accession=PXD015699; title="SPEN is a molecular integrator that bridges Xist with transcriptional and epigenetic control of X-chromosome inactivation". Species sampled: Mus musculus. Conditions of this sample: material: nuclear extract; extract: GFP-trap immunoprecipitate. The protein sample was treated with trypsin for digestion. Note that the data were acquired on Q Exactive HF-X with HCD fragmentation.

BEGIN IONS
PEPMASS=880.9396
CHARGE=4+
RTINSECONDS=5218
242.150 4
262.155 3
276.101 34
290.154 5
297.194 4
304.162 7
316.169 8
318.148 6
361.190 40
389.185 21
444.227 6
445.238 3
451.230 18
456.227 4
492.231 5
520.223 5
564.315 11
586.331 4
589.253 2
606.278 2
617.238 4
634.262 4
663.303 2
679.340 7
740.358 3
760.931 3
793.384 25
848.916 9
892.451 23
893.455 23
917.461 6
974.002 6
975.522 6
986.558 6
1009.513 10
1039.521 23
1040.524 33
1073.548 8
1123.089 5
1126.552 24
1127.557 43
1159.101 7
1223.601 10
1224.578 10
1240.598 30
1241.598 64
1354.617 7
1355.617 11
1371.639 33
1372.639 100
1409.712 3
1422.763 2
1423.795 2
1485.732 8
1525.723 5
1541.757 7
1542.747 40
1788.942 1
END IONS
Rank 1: MALIQM[Oxidation]GSVEEAVQALIELHNHDLGENHHLR (confidence 60%)
Fragment matches: {"975.522": "y8", "917.461": "y15^2+", "974.002": "y16^2+", "1009.513": "y17^2+", "1073.548": "y18^2+", "1123.089": "y19^2+", "316.169": "b3"}